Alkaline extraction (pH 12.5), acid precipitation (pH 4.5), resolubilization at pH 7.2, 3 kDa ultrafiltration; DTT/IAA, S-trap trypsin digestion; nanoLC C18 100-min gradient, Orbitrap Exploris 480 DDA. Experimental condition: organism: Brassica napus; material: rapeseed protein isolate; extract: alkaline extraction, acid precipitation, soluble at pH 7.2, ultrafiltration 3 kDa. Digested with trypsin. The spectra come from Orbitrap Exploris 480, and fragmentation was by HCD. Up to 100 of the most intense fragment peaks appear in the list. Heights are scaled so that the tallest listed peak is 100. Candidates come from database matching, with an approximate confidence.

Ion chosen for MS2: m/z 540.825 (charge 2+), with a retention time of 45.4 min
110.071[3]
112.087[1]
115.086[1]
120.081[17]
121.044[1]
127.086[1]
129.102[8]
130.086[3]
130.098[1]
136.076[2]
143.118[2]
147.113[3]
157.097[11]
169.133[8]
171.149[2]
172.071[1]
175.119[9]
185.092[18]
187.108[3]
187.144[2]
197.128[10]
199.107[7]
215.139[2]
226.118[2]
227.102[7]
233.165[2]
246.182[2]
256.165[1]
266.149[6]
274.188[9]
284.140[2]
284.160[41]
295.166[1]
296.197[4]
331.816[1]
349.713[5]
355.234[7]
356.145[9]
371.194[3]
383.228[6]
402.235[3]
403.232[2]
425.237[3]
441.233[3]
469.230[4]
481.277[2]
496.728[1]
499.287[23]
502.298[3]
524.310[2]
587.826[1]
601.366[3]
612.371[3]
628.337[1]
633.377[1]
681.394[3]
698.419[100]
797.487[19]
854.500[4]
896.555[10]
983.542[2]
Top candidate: SPVVPVVEVR 99%
Modifications: none
Molecular formula: C49H85N13O14
Monoisotopic mass: 1079.6339 Da
Bond coverage: 8 of 9
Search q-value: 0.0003
Order taken from the database: S1-P2
Peaks accounted for:
m/z 112.09: R-NH3 immonium
m/z 157.10: a2
m/z 169.13: PV-CO internal
m/z 175.12: y1
m/z 185.09: b2
m/z 197.13: PV internal
m/z 256.17: a3
m/z 266.15: b3-H2O
m/z 274.19: y2
m/z 284.16: b3
m/z 296.20: PVV internal
m/z 349.71: y6++
m/z 355.23: a4
m/z 383.23: b4
m/z 403.23: y3
m/z 425.24: PVVE internal
m/z 502.30: y4
m/z 524.31: PVVEV internal
m/z 601.37: y5
m/z 681.39: y6-NH3
m/z 698.42: y6
m/z 797.49: y7
m/z 896.56: y8